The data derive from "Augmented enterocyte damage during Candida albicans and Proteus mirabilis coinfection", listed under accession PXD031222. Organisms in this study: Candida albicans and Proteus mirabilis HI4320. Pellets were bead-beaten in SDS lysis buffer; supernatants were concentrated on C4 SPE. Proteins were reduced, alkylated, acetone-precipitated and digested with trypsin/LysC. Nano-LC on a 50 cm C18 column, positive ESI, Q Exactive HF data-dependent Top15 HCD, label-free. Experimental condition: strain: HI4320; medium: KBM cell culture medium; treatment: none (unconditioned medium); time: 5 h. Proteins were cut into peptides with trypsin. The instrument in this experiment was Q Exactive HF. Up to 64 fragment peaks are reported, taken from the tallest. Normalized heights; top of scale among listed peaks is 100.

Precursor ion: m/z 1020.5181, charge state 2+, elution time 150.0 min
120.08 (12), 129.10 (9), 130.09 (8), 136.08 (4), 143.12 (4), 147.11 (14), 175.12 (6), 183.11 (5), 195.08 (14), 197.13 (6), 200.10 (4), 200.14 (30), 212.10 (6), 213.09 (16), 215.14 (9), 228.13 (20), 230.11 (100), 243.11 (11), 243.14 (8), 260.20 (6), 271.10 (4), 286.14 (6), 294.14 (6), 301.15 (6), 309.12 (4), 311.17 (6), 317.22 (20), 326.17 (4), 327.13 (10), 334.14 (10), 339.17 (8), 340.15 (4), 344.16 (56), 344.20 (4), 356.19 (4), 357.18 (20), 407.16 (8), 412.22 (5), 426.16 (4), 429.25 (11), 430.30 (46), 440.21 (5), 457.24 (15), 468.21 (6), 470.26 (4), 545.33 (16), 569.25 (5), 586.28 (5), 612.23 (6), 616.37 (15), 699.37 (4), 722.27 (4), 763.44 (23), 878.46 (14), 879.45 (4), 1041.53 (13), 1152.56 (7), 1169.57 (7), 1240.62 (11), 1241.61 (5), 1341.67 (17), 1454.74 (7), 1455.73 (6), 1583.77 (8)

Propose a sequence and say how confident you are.
  TQNIELTAQYDFADLGIK: high

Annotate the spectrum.
imm. F 120.08, y1-H2O 129.10, y1-NH3 130.09, imm. Y 136.08, y1 147.11, internal LT-H2O 197.13, internal AQ 200.10, internal NI-CO 200.14, b2-H2O 212.10, b2-NH3 213.09, internal LT 215.14, internal NI 228.13, b2 230.11, internal QN 243.11, internal IE 243.14, y2 260.20, internal DLG 286.14, internal TAQ 301.15, y3 317.22, b3-NH3 327.13, internal DFA 334.14, internal NIE-H2O 339.17, b3 344.16, internal NIE 357.18, internal QYD 407.16, internal YDF 426.16, a4 429.25, y4 430.30, b4-NH3 440.21, b4 457.24, internal NIEL 470.26, y5 545.33, b5-NH3 569.25, b5 586.28, y6 616.37, b6 699.37, y7 763.44, y8 878.46, y9 1041.53, y10-NH3 1152.56, y10 1169.57, y11 1240.62, y12 1341.67, y13 1454.74

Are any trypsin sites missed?
No.

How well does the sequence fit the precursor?
The calculated value is m/z 1020.5178, and the resulting error is +0.3 ppm.

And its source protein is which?
Outer membrane porin F (A0A1J0CL75, Proteus mirabilis), residues 280 to 297 (shared; other genes: 5).